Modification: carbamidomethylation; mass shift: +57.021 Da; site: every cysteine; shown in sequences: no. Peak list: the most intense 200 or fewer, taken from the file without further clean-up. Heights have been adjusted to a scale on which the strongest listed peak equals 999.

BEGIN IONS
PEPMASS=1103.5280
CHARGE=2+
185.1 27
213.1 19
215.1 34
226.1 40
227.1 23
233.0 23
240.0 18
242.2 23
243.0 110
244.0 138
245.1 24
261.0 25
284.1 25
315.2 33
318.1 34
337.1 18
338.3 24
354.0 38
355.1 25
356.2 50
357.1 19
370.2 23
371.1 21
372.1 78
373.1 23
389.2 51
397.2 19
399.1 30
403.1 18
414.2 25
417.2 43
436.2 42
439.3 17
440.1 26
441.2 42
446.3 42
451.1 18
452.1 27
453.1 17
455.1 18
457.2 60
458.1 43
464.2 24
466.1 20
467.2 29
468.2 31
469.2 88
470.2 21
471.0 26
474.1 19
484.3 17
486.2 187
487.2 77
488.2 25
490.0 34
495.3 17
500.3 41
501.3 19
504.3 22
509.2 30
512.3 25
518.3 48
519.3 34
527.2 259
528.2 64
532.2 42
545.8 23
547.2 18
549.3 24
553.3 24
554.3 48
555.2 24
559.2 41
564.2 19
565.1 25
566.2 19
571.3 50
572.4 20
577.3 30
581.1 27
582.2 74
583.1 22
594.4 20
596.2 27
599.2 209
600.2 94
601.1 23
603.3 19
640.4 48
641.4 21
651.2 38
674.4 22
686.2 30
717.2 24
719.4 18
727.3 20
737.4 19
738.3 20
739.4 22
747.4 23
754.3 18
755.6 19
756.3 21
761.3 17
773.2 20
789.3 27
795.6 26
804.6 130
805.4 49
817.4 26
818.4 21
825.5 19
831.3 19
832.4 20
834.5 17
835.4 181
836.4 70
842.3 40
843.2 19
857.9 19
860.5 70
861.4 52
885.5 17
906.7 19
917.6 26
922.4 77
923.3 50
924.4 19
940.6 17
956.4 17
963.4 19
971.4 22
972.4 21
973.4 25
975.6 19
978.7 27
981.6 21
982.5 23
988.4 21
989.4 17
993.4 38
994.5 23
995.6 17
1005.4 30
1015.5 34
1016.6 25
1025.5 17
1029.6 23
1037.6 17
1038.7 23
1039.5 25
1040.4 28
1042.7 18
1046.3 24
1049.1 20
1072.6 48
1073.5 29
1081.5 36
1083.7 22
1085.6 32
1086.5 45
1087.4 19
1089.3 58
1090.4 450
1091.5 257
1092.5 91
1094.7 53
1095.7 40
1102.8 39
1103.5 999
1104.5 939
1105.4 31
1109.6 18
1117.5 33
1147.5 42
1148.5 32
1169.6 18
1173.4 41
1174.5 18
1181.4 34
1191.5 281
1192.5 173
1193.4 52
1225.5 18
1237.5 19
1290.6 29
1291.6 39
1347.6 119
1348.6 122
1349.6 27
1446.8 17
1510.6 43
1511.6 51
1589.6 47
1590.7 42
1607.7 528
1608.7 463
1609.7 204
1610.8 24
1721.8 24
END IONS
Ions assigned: 185.1 y1 +R[Label:13C(6)15N(4)], 370.2 y3 +QG, 457.2 y4 +S, 651.2 y6 +GH, 738.3 y7 +S, 835.4 y8 +P, 922.4 y9 +S, 993.4 y10 +A, 1090.4 y11 +P, 1191.5 y12 +T, 1290.6 y13 +V, 1347.6 y14 +G, 1510.6 y15 +Y, 1607.7 y16 +P, 804.6 y16++, 244.0 b2 +DQ, 372.1 b3 +Q, 486.2 b4 +N, 599.2 b5 +L, 1015.5 b9, 440.1 y4-NH3, 817.4 y8-H2O, 1072.6 y11-H2O, 226.1 b2-H2O, 354.0 b3-H2O, 468.2 b4-H2O, 469.2 b4-NH3, 581.1 b5-H2O, 582.2 b5-NH3, 842.3 b7-NH3, 571.3 a5, 831.3 a7, 1094.7 parent-H2O++, 373.1 b3 iso1, 470.2 b4-NH3 iso1, 487.2 b4 iso1, 583.1 b5-NH3 iso1, 600.2 b5 iso1, 836.4 y8 iso1, 843.2 b7-NH3 iso1, 923.3 y9 iso1, 994.5 y10 iso1, 1016.6 b9 iso1, 1091.5 y11 iso1, 1192.5 y12 iso1, 1348.6 y14 iso1, 1608.7 y16 iso1
ID: DQQNLPYGVTPASPSGHSQGR[Label:13C(6)15N(4)] - 0.99
Observed mass: 2205.041 Da
Order taken from the database: D1-Q2, G16-H17, Q19-G20

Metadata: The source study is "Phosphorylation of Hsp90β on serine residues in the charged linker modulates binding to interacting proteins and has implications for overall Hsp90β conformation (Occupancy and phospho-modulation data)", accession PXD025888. Source species: Homo sapiens. Spectra from Orbitrap Fusion. Fragment masses are of low resolution, good to about 0.5 m/z.